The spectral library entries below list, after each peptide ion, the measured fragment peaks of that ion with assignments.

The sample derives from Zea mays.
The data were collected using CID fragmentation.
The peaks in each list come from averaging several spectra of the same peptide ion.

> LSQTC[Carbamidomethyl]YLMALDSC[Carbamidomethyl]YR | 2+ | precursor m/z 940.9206
- 311.1660 11.6 = b(3)-H2O
- 430.2218 21.6 = b(4)
- 498.2060 13.3 = y(3)
- 572.2408 14.7 = b(5)-H2O
- 585.2371 34.5 = y(4)
- 590.2499 21.7 = b(5)
- 640.2297 11.7
- 700.2624 75.5 = y(5)
- 735.3028 18.8 = b(6)-H2O
- 753.3130 36.6 = b(6)
- 813.3448 67.5 = y(6)
- 832.3439 9.9 = y(13)-NH3++
- 838.4018 12.8 = a(7)
- 840.8502 20.1 = y(13)++
- 848.3874 14.8 = b(7)-H2O
- 849.3804 18.6
- 866.3948 38.8 = b(7)
- 883.4855 12.2
- 884.3801 100.0 = y(7)
- 884.8657 10.2
- 931.9018 35.0 = parent-H2O++
- 943.4554 18.6
- 980.4283 11.7
- 997.4358 22.7 = b(8)
- 1015.4183 76.0 = y(8)
- 1068.4716 19.9 = b(9)
- 1128.5027 34.7 = y(9)
- 1190.6000 36.5
- 1291.5673 18.5 = y(10)
- 1451.5927 10.5 = y(11)
Match confidence: 99%

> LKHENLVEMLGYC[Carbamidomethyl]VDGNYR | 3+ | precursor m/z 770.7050
- 378.1608 15.6
- 442.1835 28.2 = y(7)++
- 482.2580 14.6 = b(8)++
- 482.7647 15.6 = b(8)++ 13C
- 509.2432 39.1 = y(4)
- 514.2702 20.1
- 543.2261 13.0 = y(9)-H2O++
- 547.7806 16.8 = b(9)++
- 548.2885 28.9
- 548.7774 22.2
- 549.3145 13.8
- 554.7821 10.7
- 562.7996 11.1
- 590.8306 17.2
- 604.3215 44.0 = b(10)++
- 608.7669 12.8 = y(10)++
- 613.3263 15.5
- 622.3344 12.5 = b(5)
- 624.2655 96.3 = y(5)
- 624.3157 10.0 = b(11)-NH3++
- 632.8288 30.8 = b(11)++
- 633.3302 35.4 = b(11)++ 13C
- 648.3706 31.8
- 700.8677 19.1
- 703.6619 17.0
- 705.0160 21.1
- 708.3539 19.2
- 710.2714 10.9
- 714.3598 68.3 = b(12)++
- 720.2867 14.2
- 720.9659 13.7
- 723.3273 82.7 = y(6)
- 735.4036 11.4 = b(6)
- 747.4446 21.4
- 748.4473 25.6
- 749.3677 10.2
- 764.6993 20.8 = parent-H2O+++
- 792.3501 6.8
- 794.3759 35.5 = b(13)++
- 834.4728 12.5 = b(7)
- 835.4677 31.4
- 843.9017 21.8 = b(14)++
- 883.3626 100.0 = y(7)
- 901.4372 15.0 = b(15)++
- 910.5059 22.5
- 942.8854 20.0
- 963.5213 28.8 = b(8)
- 1008.9772 8.2
- 1025.5212 25.5
- 1027.5579 7.0
- 1034.9692 16.2 = y(17)++
- 1046.4331 28.1 = y(8)
- 1048.4327 13.7
- 1096.5483 12.9
- 1103.4390 56.5 = y(9)
- 1124.5854 12.6
- 1183.5206 19.1
- 1207.6302 9.1 = b(10)
- 1208.6342 14.3
- 1209.6201 10.6
- 1264.6508 15.5 = b(11)
Match confidence: 99%